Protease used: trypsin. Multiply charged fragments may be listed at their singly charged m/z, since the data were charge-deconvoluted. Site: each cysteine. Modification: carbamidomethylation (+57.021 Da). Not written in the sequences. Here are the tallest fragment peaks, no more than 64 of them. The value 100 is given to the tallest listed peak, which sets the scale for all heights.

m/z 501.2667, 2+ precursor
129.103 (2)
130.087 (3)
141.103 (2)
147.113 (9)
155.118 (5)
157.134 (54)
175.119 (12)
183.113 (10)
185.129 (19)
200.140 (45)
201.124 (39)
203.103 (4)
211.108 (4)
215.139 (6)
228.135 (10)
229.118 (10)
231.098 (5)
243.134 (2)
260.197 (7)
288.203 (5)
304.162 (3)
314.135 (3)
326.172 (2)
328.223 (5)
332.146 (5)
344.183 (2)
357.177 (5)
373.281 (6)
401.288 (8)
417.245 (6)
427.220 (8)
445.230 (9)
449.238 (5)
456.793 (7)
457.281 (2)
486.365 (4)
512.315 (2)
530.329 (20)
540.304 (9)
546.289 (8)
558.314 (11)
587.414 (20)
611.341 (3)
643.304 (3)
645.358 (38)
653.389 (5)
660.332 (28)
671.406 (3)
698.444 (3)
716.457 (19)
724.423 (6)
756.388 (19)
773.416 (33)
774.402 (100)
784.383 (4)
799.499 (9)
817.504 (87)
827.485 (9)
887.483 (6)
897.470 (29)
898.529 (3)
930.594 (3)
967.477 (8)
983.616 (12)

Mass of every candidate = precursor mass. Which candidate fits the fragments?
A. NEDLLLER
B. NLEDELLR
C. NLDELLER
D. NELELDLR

B

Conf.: confident, 99%
Interpreted peaks: 175.119 y(1) | 288.203 y(2) | 401.288 y(3) | 530.329 y(4) | 645.358 y(5) | 774.402 y(6) | 887.483 y(7) | 228.135 b(2) | 357.177 b(3) | 512.315 y(4)-18 | 756.388 y(6)-18 | 211.108 b(2)-17 | 200.140 a(2)